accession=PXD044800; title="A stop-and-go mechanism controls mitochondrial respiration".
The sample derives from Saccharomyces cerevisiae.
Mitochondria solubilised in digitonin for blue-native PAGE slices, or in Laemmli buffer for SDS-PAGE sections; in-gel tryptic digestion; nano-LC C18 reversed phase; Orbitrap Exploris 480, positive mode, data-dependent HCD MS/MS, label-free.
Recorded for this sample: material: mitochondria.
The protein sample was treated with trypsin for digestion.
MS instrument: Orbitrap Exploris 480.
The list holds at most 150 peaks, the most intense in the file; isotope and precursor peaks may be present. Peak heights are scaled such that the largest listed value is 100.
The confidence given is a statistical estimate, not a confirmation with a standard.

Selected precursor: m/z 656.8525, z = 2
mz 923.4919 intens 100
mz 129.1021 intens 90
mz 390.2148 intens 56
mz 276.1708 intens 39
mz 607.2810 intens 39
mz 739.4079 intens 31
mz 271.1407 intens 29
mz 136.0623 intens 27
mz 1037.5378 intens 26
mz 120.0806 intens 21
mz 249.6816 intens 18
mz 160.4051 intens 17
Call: FKNPSN[+0.9840]GHIIGK [moderate]
Assignments: y(7) 739.41, y(9) 923.49, y(10) 1037.54, b(2) 276.17, b(3) 390.21, y(1)-H2O 129.10, int. PSN[+0.9840]GHI 607.28, Imm-F 120.08